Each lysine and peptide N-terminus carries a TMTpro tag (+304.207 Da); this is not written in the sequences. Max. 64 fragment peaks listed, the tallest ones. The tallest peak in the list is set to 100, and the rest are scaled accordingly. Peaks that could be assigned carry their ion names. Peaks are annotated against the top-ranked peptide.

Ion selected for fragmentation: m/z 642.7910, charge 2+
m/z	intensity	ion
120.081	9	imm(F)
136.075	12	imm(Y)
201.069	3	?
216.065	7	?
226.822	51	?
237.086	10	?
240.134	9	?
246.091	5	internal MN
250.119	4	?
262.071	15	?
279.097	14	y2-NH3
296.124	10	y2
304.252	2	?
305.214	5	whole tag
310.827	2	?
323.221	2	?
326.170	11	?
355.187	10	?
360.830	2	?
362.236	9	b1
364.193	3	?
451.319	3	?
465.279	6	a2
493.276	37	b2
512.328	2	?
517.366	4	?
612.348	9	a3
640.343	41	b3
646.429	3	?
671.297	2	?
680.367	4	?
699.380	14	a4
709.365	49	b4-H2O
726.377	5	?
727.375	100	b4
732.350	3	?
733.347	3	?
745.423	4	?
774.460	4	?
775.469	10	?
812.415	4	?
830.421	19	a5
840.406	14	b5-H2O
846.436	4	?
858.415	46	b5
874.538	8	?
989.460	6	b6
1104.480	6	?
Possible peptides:
- GMFSMMNY (99%)
Chemical formula: C50[13C]7H86N10[15N]2O15S3
Explained intensity: 67%
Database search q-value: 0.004
Measured neutral mass: 1283.567 Da
Termini: one end was not made by the enzyme
Stretches of unproven order: N7-Y8

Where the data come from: Enzyme used for proteolysis: trypsin. Instrument = Orbitrap Fusion Lumos.